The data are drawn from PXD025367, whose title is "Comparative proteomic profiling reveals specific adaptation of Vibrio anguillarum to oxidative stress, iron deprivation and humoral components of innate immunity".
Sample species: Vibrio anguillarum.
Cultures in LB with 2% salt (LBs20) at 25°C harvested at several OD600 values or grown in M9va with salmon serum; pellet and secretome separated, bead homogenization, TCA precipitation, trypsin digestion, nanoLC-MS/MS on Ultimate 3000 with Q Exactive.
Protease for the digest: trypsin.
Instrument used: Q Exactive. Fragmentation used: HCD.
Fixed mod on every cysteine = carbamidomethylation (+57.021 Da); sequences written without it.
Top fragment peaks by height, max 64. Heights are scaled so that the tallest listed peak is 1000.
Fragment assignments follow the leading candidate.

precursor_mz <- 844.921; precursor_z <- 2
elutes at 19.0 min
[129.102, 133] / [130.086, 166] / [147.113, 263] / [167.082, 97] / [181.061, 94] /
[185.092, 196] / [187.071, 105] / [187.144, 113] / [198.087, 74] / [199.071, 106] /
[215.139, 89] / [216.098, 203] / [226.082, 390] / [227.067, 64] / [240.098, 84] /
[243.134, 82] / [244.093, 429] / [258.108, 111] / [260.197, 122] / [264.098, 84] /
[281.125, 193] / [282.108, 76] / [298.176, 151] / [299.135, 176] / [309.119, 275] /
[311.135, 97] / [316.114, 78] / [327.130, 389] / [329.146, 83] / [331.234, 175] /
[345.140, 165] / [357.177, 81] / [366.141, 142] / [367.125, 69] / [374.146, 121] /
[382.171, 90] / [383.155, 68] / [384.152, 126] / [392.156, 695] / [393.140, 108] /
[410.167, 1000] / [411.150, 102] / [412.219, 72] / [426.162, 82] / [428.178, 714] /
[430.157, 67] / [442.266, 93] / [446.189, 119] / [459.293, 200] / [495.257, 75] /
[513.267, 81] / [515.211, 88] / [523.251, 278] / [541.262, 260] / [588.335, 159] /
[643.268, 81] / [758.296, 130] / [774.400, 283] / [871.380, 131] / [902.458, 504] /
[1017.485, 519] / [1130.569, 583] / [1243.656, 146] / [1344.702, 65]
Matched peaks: 147.113 [y1 +K], 260.197 [y2 +I], 331.234 [y3 +A], 459.293 [y4 +Q], 588.335 [y5 +E], 774.400 [y7 +GE], 902.458 [y9 +GA], 1017.485 [y10 +D], 1130.569 [y11 +I], 1243.656 [y12 +I], 1344.702 [y13 +T], 244.093 [b2 +EN], 345.140 [b3 +T], 446.189 [b4 +T], 129.102 [y1-H2O], 130.086 [y1-NH3], 442.266 [y4-NH3], 226.082 [b2-H2O], 227.067 [b2-NH3], 327.130 [b3-H2O], 428.178 [b4-H2O], 541.262 [b5-H2O], 216.098 [a2], 187.071 [internal-GE], 187.144 [internal-TI-CO], 215.139 [internal-TI], 240.098 [internal-EQ-H2O], 258.108 [internal-EQ], 311.135 [internal-EQA-H2O], 316.114 [internal-GEE], 329.146 [internal-EQA], 357.177 [internal-IDGA]
Leading candidate: ENTTIIDGAGEEQAIK (prob. 0.99)
Intensity explained: 57%; Bond coverage: 12 of 15; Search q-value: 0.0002